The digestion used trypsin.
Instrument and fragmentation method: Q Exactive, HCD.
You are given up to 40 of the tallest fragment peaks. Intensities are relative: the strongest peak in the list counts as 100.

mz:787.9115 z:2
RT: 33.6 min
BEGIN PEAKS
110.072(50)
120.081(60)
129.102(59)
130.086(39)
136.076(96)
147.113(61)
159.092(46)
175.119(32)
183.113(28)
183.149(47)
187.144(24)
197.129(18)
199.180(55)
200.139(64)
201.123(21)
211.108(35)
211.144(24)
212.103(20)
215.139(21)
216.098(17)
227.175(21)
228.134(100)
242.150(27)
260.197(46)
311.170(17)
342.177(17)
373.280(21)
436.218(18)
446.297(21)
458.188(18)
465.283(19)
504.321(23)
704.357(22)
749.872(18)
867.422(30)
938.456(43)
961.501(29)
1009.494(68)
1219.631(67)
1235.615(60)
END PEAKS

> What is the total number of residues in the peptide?
Residue count: 15.

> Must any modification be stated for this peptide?
Modifications to report: none.

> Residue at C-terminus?
Arginine, symbol R.

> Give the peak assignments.
imm Y 136.076, y9 1009.494, y11 1219.631, y8 938.456, y1 175.119, y7 867.422, b3 242.150, y6 704.357, b5-NH3 436.218

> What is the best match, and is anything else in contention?
#1 AGLNPIAAYSEEALR (0.99)